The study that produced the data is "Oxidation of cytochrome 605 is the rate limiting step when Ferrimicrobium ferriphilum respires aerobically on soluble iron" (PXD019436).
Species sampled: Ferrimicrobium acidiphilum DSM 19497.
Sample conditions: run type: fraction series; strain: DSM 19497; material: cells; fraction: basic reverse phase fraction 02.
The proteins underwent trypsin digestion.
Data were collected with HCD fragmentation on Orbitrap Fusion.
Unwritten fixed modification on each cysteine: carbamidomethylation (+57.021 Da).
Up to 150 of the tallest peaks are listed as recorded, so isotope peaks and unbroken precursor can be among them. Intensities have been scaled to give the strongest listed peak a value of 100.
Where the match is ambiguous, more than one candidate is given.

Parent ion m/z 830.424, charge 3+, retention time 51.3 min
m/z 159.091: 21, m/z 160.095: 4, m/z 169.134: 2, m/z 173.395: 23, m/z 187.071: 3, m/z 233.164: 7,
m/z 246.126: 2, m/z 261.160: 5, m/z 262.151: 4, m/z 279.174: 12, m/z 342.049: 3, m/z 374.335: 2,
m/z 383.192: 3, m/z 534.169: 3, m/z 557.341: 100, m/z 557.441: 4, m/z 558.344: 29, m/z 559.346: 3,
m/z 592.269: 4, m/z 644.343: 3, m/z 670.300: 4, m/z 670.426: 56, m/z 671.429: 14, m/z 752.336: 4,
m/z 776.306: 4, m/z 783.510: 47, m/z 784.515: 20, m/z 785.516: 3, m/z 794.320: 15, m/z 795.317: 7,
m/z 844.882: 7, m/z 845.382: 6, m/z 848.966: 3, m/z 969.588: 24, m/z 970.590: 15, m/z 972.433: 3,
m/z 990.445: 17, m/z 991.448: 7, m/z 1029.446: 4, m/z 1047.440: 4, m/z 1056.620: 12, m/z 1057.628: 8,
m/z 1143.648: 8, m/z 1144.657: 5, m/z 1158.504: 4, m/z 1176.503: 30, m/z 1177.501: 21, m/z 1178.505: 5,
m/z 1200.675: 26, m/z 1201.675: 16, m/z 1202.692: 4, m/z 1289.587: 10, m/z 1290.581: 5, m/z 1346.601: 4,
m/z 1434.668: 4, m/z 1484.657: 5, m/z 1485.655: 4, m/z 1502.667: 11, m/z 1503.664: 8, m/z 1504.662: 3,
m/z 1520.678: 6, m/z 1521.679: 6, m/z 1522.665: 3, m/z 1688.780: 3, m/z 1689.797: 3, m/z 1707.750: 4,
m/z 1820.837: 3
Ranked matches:
1) FLSDESDPVGEIGSSWLIPVVSR (almost certain, 99%)
Modified residues: none
Formula: C112H173N27O37
Calculated monoisotopic mass: 2488.2486 Da
Backbone bonds with an ion: 12 of 22
Protein: Aminopeptidase (pepN, A0A0D8FXE1)
Location: 472-494
Organism: Ferrimicrobium acidiphilum
Residues whose order the peaks leave open: F1-L2, S3-D7, P8-V9, G10-E11, P19-V21, S22-R23
Ions assigned: 557.341 y(5), 670.426 y(6), 783.510 y(7), 1176.503 b(11), 558.344 y(5) isotope, 1200.675 y(11), 969.588 y(8), 159.091 Imm-W, 1177.501 b(11) isotope, 784.515 y(7) isotope, 990.445 b(9), 1201.675 y(11) isotope, 794.320 b(7), 970.590 y(8) isotope, 671.429 y(6) isotope, 1056.620 y(9), 279.174 y(5) 2+, 1502.667 b(15)-H2O, 1289.587 b(12), 1143.648 y(10), 1057.628 y(9) isotope, 1503.664 b(15)-H2O isotope, 233.164 a(2), 991.448 b(9) isotope, 795.317 b(7) isotope, 1520.678 b(15), 1521.679 b(15) isotope, 1144.657 y(10) isotope, 261.160 b(2), 1290.581 b(12) isotope, 1178.505 b(11) 2nd isotope, 1029.446 b(10)-H2O, 1158.504 b(11)-H2O, 776.306 b(7)-H2O, 1346.601 b(13), 262.151 y(2), 160.095 Imm-W isotope, 383.192 internal PVGE, 972.433 b(9)-H2O, 187.071 internal GE, 1504.662 b(15)-H2O 2nd isotope, 785.516 y(7) 2nd isotope, 559.346 y(5) 2nd isotope